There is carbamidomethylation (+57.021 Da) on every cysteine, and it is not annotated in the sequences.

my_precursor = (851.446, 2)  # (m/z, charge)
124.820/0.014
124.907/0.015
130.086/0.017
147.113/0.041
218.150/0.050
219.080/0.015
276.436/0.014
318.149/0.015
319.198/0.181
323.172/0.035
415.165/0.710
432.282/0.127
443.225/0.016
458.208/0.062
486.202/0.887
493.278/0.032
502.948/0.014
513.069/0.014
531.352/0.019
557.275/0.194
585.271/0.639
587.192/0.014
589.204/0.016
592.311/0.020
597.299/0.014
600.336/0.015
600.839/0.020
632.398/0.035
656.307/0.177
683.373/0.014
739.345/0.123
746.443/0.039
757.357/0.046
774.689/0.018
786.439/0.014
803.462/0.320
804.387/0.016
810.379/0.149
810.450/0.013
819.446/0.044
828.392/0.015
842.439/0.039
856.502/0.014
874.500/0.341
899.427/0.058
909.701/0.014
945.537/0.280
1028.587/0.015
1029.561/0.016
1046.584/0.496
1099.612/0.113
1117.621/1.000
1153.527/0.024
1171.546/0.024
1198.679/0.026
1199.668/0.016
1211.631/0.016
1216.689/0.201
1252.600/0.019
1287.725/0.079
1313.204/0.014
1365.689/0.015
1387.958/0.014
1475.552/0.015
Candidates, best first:
#1 (-17.03)-QGVM(+15.99)AVATAAGNTVITAK - 99%
Mods: cyclisation to pyroglutamate on the N-terminus and oxidation on M4
Elemental formula: C72H124N20O25S
Intensity explained: 95%
Source protein: Conserved domain protein (cbdbA1368, A0A916NZY3)
Position in protein: 241-258
Measured neutral mass: 1700.877 Da
What each peak is:
147.113 → y1
218.150 → y2
319.198 → y3
432.282 → y4
531.352 → y5
632.398 → y6
746.443 → y7
803.462 → y8
874.500 → y9
945.537 → y10
1046.584 → y11
1117.621 → y12
1216.689 → y13
1287.725 → y14
415.165 → b4
486.202 → b5
585.271 → b6
656.307 → b7
757.357 → b8
828.392 → b9
899.427 → b10
1171.546 → b13
130.086 → y1-NH3
786.439 → y8-NH3
1029.561 → y11-NH3
1099.612 → y12-H2O
1198.679 → y13-H2O
1199.668 → y13-NH3
600.336 → y13-NH3(2+)
592.311 → b7-CH4SO
739.345 → b8-H2O
810.379 → b9-H2O
1153.527 → b13-H2O
1252.600 → b14-H2O
1365.689 → b15-H2O
458.208 → a5
557.275 → a6
819.446 → parent-CH4SO(2+)
842.439 → parent-H2O(2+)
219.080 → internal M(+15.99)A
318.149 → internal VM(+15.99)A
600.839 → y13-NH3(2+)+i

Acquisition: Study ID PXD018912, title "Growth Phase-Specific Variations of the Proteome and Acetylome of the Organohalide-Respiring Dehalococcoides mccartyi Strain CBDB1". The sample originates from Dehalococcoides mccartyi CBDB1. Sample conditions: strain: CBDB1; material: cells; medium: carbonate-buffered synthetic medium with acetate, hydrogen and 1,2,3-trichlorobenzene. Digested with trypsin.